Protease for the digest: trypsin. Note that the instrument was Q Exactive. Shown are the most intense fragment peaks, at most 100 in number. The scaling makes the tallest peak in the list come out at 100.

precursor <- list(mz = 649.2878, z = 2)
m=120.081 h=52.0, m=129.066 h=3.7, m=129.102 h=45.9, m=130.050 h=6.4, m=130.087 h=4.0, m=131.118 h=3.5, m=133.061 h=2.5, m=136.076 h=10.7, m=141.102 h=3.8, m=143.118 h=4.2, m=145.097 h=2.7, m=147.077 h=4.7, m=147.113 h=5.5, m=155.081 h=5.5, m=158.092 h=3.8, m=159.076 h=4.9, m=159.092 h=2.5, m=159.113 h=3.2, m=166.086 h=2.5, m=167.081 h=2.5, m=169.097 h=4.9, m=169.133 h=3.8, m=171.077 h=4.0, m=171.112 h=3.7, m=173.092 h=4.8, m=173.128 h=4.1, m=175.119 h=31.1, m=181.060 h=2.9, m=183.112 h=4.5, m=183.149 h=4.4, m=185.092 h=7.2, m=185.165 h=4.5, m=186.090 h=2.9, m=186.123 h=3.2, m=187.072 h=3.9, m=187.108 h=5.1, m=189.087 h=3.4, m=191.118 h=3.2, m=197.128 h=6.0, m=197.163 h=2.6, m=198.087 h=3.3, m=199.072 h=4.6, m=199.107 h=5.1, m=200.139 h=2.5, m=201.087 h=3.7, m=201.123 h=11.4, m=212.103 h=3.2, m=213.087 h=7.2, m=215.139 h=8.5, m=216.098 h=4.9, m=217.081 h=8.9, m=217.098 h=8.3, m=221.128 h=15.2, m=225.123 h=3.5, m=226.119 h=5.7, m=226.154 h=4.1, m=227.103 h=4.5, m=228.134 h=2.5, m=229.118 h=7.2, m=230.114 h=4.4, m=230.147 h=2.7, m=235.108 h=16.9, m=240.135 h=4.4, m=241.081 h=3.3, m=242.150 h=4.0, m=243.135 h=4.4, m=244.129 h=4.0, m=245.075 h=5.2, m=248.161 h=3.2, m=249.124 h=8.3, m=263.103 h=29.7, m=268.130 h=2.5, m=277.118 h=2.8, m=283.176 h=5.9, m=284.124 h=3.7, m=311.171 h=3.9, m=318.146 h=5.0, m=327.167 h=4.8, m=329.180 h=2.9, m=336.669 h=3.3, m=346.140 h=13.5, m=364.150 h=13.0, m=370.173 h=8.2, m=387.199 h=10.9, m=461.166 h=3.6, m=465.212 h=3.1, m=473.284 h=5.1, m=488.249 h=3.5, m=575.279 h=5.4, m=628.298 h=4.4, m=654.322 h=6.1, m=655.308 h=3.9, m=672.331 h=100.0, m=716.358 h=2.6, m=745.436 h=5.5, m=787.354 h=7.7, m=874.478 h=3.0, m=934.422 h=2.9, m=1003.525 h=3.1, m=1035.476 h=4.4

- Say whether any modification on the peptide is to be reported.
  Negative.

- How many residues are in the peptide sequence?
  Its length is 11 residues.

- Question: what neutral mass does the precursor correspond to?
  Mass (neutral) 1296.561 Da, computed as (m/z − 1.00728) × 2.

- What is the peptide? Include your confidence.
  1. FDTFDPSTPDR 99%

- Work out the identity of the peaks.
  imm. F 120.081, y1-NH3 158.092, int PS-H2O 167.081, int ST-H2O 171.077, int TP-CO 171.112, y1 175.119, int PS 185.092, int ST 189.087, int DT-H2O 199.072, int TP 199.107, int DP 213.087, int DT 217.081, int TF-CO 221.128, a2 235.108, int TF 249.124, b2 263.103, y6^2 336.669, b3-H2O 346.140, b3 364.150, y3-NH3 370.173, y3 387.199, y4 488.249, y5 575.279, y6-H2O 654.322, y6-NH3 655.308, y6 672.331, y7 787.354, y8 934.422, y9 1035.476

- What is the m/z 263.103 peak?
  The peak at m/z 263.103 comes from b2, that is, the first 2 residues (FD), charge 1+.